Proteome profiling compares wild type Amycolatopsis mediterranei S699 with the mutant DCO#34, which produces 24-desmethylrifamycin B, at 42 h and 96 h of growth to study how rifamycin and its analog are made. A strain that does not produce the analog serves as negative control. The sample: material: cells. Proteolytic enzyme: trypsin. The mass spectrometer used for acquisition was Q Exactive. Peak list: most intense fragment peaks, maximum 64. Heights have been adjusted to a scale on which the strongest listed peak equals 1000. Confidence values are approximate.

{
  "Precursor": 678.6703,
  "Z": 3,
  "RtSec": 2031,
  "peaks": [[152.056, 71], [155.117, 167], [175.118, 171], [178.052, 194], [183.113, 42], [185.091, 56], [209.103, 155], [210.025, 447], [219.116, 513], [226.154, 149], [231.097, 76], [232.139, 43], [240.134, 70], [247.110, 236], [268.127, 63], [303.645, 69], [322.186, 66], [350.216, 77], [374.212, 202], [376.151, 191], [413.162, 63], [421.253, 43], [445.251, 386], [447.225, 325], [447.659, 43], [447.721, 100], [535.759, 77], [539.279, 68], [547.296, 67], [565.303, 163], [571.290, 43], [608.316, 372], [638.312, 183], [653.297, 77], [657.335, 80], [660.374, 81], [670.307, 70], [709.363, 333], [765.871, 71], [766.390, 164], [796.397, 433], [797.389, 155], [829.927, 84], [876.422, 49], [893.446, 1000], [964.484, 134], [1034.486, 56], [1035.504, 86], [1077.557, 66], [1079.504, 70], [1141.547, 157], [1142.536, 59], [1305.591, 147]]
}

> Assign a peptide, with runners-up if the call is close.
#1 M(ox)VEKPKPEDAPSTYAAAGR [99%]

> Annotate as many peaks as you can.
y1: 175.118
b2-CH4SO: 183.113
int PS: 185.091
a2: 219.116
int KP: 226.154
y2: 232.139
b2: 247.110
y4: 374.212
b3: 376.151
int PEDA: 413.162
y5: 445.251
y9++: 447.225
b9++: 535.759
b10++: 571.290
y6: 608.316
int PKPEDA: 638.312
y13++: 653.297
precursor-CH4SO+++: 657.335
y7: 709.363
y15++: 765.871
y8: 796.397
y16++: 829.927
y9-NH3: 876.422
y9: 893.446
y10: 964.484
b10-CH4SO: 1077.557
y11: 1079.504
b10: 1141.547
y13: 1305.591